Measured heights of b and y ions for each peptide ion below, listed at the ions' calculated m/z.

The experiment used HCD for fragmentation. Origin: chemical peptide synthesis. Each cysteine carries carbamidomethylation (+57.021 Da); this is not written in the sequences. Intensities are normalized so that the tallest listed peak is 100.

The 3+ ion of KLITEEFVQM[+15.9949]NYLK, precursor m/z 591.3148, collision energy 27
147.113	19	y(1)
242.186	3	b(2)
260.197	10	y(2)
293.184	1	b(5)^2+
342.673	2	y(5)^2+
355.270	9	b(3)
357.705	3	b(6)^2+
406.702	21	y(6)^2+
423.260	4	y(3)
431.239	3	b(7)^2+
456.236	17	y(7)^2+
456.318	3	b(4)
480.774	3	b(8)^2+
529.771	6	y(8)^2+
537.303	13	y(4)
544.803	1	b(9)^2+
585.361	12	b(5)
618.321	4	b(10)^2+
675.342	3	b(11)^2+
684.339	38	y(5)
709.337	1	y(11)^2+
714.403	73	b(6)
756.874	8	b(12)^2+
812.397	93	y(6)
813.416	32	b(13)^2+
861.472	100	b(7)
911.466	25	y(7)
960.540	18	b(8)
1058.534	5	y(8)
1088.599	3	b(9)
1187.577	1	y(9)
1349.677	1	b(11)

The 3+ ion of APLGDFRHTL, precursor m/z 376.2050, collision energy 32
132.102	17	y(1)
169.097	13	b(2)
233.150	26	y(2)
337.193	35	y(5)^2+
370.208	10	y(3)
394.706	4	y(6)^2+
423.217	34	y(7)^2+
454.230	3	b(5)
479.759	25	y(8)^2+
498.257	6	b(9)^2+
526.310	9	y(4)
528.285	3	y(9)^2+
673.378	78	y(5)
788.405	16	y(6)
845.426	100	y(7)
958.510	29	y(8)

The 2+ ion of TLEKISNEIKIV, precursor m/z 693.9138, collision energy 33
215.139	75	b(2)
231.170	33	y(2)
344.182	28	b(3)
359.265	65	y(3)
458.243	15	b(8)^2+
472.277	31	b(4)
585.361	47	b(5)
635.374	40	b(11)^2+
786.436	29	b(7)
915.478	71	b(8)
1028.562	100	b(9)
1043.646	20	y(9)
1156.657	24	b(10)

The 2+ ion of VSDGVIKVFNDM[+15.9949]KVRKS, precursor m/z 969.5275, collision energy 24
359.156	12	b(4)
390.246	12	y(3)
458.225	18	b(5)
571.309	10	b(6)
684.377	18	y(11)^2+
740.919	13	y(12)^2+
764.445	37	y(6)
798.472	28	b(8)
818.964	100	y(14)^2+
852.959	12	b(15)^2+
876.477	14	y(15)^2+
917.006	93	b(16)^2+
1140.583	32	y(9)
1174.610	28	b(11)
1239.651	27	y(10)
1367.746	16	y(11)
1480.830	12	y(12)

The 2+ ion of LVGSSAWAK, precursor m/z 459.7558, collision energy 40
147.113	66	y(1)
213.160	32	b(2)
218.150	61	y(2)
404.229	64	y(3)
475.266	15	y(4)
562.298	16	y(5)
649.330	10	y(6)
706.352	100	y(7)
805.420	21	y(8)

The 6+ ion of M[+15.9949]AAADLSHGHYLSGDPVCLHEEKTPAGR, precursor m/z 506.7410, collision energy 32
175.119	8	y(1)
200.619	54	y(4)^2+
219.080	14	b(2)
232.140	8	y(2)
251.143	7	y(5)^2+
290.117	7	b(3)
303.178	29	y(3)
342.177	1	y(9)^3+
361.154	1	b(4)
379.711	1	y(7)^2+
390.838	2	b(11)^3+
400.230	100	y(4)
435.692	4	b(9)^2+
444.233	2	y(8)^2+
466.238	3	y(12)^3+
476.181	4	b(5)
498.589	46	y(13)^3+
501.278	14	y(5)
504.222	13	b(10)^2+
512.762	19	y(9)^2+
514.893	4	b(15)^3+
536.931	4	y(14)^3+
555.939	1	y(15)^3+
569.304	8	y(10)^2+
584.949	4	y(16)^3+
585.753	5	b(11)^2+
589.265	3	b(6)
629.373	5	y(6)
642.296	2	b(12)^2+
649.320	32	y(11)^2+
698.854	13	y(12)^2+
747.380	33	y(13)^2+
758.416	6	y(7)
771.836	5	b(15)^2+
804.894	2	y(14)^2+
833.404	3	y(15)^2+
876.920	7	y(16)^2+
887.458	6	y(8)
1024.517	3	y(9)
1297.632	1	y(11)

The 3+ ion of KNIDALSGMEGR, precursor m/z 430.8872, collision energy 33
175.119	63	y(1)
181.095	48	y(3)^2+
232.140	47	y(2)
246.615	6	y(4)^2+
318.642	4	y(6)^2+
356.229	14	b(3)
361.183	61	y(3)
471.256	16	b(4)
492.223	32	y(4)
542.293	81	b(5)
549.245	77	y(5)
636.277	100	y(6)
655.377	13	b(6)
799.431	4	b(8)

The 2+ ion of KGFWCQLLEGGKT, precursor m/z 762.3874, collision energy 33
120.066	6	y(1)
186.124	100	b(2)
248.160	39	y(2)
305.182	15	y(3)
333.192	22	b(3)
362.203	56	y(4)
404.184	4	b(6)^2+
460.726	5	b(7)^2+
491.246	34	y(5)
517.268	2	b(8)^2+
519.271	24	b(4)
596.295	1	y(10)^2+
604.330	27	y(6)
679.302	16	b(5)
702.858	3	b(12)^2+
717.414	14	y(7)
807.361	26	b(6)
845.473	7	y(8)
920.445	42	b(7)
1005.503	29	y(9)
1033.529	34	b(8)
1162.571	28	b(9)
1191.583	15	y(10)
1219.593	11	b(10)
1276.614	15	b(11)
1338.651	3	y(11)
1395.673	4	y(12)

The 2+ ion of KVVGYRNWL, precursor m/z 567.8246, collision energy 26
132.102	1	y(1)
228.171	12	b(2)
318.181	1	y(2)
327.239	7	b(3)
384.261	1	b(4)
409.238	1	b(7)^2+
454.243	3	y(7)^2+
502.277	9	b(8)^2+
547.324	1	b(5)
588.325	3	y(4)
703.425	1	b(6)
751.389	5	y(5)
808.410	39	y(6)
817.468	2	b(7)
907.478	100	y(7)
1003.547	1	b(8)
1006.547	39	y(8)

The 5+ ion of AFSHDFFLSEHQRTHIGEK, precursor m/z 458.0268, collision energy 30
147.113	23	y(1)
167.092	2	y(3)^2+
219.113	8	b(2)
333.177	21	y(3)
369.200	15	y(9)^3+
441.225	17	y(11)^3+
446.261	11	y(4)
478.920	15	y(12)^3+
484.767	17	y(8)^2+
553.297	31	y(9)^2+
558.231	3	b(5)
583.320	2	y(5)
615.308	6	y(15)^3+
617.818	18	y(10)^2+
660.994	11	y(16)^3+
661.334	100	y(11)^2+
684.367	2	y(6)
690.005	6	y(17)^3+
705.299	5	b(6)
717.876	41	y(12)^2+
791.410	18	y(13)^2+
840.469	2	y(7)
864.944	5	y(14)^2+
922.458	7	y(15)^2+